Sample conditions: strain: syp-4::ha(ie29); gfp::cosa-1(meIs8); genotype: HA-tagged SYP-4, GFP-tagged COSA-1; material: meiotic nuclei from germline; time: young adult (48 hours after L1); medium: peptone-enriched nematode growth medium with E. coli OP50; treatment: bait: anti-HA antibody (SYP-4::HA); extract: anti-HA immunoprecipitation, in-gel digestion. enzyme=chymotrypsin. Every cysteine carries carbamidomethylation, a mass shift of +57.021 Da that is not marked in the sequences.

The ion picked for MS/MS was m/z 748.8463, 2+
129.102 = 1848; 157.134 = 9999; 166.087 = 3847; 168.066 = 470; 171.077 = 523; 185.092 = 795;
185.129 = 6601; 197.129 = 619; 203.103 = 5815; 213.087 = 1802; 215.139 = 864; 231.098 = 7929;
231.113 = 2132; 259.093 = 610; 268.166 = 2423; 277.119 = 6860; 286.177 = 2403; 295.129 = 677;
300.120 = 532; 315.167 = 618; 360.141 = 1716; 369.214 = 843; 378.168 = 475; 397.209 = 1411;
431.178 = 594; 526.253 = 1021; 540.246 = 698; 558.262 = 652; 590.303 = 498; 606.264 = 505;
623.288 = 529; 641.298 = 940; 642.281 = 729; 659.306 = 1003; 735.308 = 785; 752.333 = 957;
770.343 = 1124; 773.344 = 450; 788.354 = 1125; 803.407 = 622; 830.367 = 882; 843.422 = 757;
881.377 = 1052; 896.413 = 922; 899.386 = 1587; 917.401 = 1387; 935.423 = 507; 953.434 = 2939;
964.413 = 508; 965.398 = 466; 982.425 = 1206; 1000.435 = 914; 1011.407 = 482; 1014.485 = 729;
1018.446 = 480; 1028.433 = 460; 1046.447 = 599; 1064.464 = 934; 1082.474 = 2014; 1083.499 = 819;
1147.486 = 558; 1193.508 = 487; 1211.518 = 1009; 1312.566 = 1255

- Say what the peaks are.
    166.087 y1 +F
  295.129 y2 +E
  896.413 y8
  953.434 y9 +G
  1082.474 y10 +E
  1211.518 y11 +E
  606.264 y11^2+
  1312.566 y12 +T
  185.129 b2 +AL
  286.177 b3 +T
  843.422 b8
  1014.485 b10 +NG
  277.119 y2-18
  378.168 y3-18
  935.423 y9-18
  1064.464 y10-18
  1193.508 y11-18
  268.166 b3-18
  397.209 b4-18
  526.253 b5-18
  1083.499 b11-18
  157.134 a2
  197.129 internal LT-18
  203.103 internal TE-28
  213.087 internal TE-18
  215.139 internal LT
  231.098 internal TE
  259.093 internal EE
  315.167 internal EGK
  360.141 internal TEE

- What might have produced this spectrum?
  ALTEEGKNNGSTEF
P(correct): 0.99

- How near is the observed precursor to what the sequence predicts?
  m/z calculated: 748.8468. Resulting error: -0.7 ppm.

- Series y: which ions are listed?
  y1, y2, y8, y9, y10, y11 and y12.

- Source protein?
  Large ribosomal subunit protein uL3 (rpl-3, P50880), residues 291 to 304.

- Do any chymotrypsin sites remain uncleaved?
  1 left uncut: after L2.